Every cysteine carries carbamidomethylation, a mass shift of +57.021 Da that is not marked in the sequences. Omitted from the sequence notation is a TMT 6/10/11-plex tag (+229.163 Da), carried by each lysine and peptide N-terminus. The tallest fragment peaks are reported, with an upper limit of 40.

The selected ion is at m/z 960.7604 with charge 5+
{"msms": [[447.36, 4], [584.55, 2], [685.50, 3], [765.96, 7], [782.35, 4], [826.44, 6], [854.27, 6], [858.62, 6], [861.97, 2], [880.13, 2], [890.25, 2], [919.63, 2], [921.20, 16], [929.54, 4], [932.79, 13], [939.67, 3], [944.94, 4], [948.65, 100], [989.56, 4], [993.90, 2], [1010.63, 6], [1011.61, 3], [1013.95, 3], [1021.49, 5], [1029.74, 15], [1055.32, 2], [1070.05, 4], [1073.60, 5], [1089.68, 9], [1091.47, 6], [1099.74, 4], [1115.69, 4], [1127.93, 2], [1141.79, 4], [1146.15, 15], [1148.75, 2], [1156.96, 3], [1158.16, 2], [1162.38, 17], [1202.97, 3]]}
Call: none found
Measured neutral mass: 4798.766 Da

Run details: Organism: Saccharomyces cerevisiae. Yeast proteome changes during the heat shock response were quantified with TMT 2-plex labelling to assess the precision of peptide-level quantitation using multinotch MS3. Each labelled mix combines two conditions, was fractionated by basic-pH reversed-phase chromatography, and was analysed as a series of fractions; three such experiments were run. Conditions of this sample: run type: fraction series; method: TMT 2-plex, multinotch SPS-MS3, Orbitrap Fusion; fraction: super-fraction 7. Fragment tolerance: 0.5 m/z.